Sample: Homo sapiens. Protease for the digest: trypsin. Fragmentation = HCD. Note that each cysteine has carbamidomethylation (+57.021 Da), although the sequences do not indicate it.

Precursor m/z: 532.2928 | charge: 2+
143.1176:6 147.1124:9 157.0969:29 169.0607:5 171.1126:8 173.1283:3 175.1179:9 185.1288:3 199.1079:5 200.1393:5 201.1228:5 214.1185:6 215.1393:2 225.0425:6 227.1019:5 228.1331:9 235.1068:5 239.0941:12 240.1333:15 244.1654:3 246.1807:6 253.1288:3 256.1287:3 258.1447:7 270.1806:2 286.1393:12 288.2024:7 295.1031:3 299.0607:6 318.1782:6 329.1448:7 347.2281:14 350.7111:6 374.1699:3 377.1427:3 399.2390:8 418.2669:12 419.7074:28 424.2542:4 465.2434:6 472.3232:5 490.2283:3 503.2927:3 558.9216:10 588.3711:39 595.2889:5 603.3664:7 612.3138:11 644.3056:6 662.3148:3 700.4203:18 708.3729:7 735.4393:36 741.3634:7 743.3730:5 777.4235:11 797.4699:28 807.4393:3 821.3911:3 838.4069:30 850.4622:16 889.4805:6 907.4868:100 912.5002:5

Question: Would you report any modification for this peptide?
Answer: Yes, the peptide bears carbamylation on the N-terminus.

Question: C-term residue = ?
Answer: It is lysine (K).

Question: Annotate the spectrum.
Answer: internal-GL-28 143.1176; y1 147.1124; b1 157.0969; internal-GL 171.1126; internal-TV-28 173.1283; internal-LA 185.1288; internal-TV 201.1228; b2 214.1185; y2 246.1807; internal-FGL 318.1782; b3 329.1448; y3 347.2281; internal-GDFG 377.1427; y4 418.2669; y6 588.3711; y7 735.4393; y8 850.4622; y9-18 889.4805; y9 907.4868

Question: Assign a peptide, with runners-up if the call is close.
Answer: [Carbamyl]-IGDFGLATVK
How sure: 99%
Other contenders: n/a

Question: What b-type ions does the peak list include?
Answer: b1, b2 and b3.